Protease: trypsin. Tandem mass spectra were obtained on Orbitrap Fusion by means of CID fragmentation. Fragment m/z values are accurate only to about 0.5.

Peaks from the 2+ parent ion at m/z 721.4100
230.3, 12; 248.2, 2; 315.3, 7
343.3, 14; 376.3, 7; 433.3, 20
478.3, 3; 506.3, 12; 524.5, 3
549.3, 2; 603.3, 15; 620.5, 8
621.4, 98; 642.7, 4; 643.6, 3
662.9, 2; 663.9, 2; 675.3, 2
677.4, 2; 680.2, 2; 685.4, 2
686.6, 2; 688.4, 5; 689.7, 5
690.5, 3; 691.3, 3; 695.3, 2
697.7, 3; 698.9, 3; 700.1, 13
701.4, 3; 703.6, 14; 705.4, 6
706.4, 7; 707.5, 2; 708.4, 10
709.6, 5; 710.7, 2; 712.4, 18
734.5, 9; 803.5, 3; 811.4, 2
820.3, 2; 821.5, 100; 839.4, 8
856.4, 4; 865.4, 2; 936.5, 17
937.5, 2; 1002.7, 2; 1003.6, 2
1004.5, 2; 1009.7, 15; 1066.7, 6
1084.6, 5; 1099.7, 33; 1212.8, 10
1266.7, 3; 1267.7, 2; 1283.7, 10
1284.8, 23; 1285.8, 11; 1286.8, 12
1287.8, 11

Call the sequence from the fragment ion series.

With a charge of 2+, the precursor at m/z 721.4100 amounts to 1440.805 Da as a neutral molecule.

y series, read from the C-terminus, beginning at water plus a proton (19.018):
y1 376.3: +357.3 = K(+229.16)
y2 433.3: +57.0 = G
y4 734.5: +301.2 = perhaps D + W (order unknown)
y5 821.5: +87.0 = S
y6 936.5: +115.0 = D
y7 1099.7: +163.2 = Y
Step from the last y ion to MH+: 342.1 = L/I with the terminal +229.16

With a proton (1.007) as the starting point, the b ladder from the N-terminus reads:
b1 343.3: +342.3 = L/I with the terminal +229.16
b2 506.3: +163.0 = Y
b3 621.4: +115.1 = D
b4 708.4: +87.0 = S
b5 839.4: +131.0 = M
b(n) 1009.7: +170.3 = perhaps A + V, or G + L/I (order unknown)
b(n) 1066.7: +57.0 = G
Last b ion to MH+ minus water: 357.1 = K(+229.16)

Reading, N- to C-terminus: [+229.1629]-LYDSM{170.3}GK[+229.1629] (unresolved stretches are given as masses). Leu and Ile weigh the same, so both are written L.

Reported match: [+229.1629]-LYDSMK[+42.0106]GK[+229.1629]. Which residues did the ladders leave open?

170.3 Da is K[+42.0106], whose residues add up to 170.106.
Whole peptide: calculated 1440.805 Da, measured 1440.805.

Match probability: 0.99
Peak assignments:
ion	m/z
y1	376.3
y2	433.3
y4	734.5
y5	821.5
y6	936.5
y7	1099.7
b1	343.3
b2	506.3
b3	621.4
b4	708.4
b5	839.4
b6	1009.7
b7	1066.7
y5-H2O	803.5
a1	315.3
a2	478.3
a5	811.4
b3-H2O or y3	603.3
prec-H2O²⁺	712.4
b4 M+1	709.6
y6 M+1	937.5